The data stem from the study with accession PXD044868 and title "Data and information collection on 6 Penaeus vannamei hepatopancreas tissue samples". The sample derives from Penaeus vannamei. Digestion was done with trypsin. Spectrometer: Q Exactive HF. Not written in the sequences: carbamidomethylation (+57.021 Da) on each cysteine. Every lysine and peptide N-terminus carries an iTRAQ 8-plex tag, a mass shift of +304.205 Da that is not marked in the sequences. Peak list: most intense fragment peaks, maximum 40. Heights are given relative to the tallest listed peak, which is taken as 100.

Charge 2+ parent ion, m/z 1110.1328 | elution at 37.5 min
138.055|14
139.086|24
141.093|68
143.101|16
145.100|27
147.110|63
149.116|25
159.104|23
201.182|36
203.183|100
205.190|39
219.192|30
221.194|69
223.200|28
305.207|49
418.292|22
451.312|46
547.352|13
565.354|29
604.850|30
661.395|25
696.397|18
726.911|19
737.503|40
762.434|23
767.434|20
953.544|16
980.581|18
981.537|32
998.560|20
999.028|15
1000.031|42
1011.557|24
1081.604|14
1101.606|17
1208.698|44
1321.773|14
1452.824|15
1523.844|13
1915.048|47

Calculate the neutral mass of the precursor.
First m/z − 1.00728, then × 2: 2218.251 Da.

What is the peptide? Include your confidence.
  KENLDLMAMNK | 0.99

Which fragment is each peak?
305.207	intact tag
451.312	y1
565.354	y2
604.850	b5++
661.395	b6++
696.397	y3
726.911	b7++
737.503	b1
762.434	b8++
767.434	y4
980.581	b3
1011.557	y6
1101.606	precursor-NH3++
1208.698	b5
1321.773	b6
1452.824	b7
1523.844	b8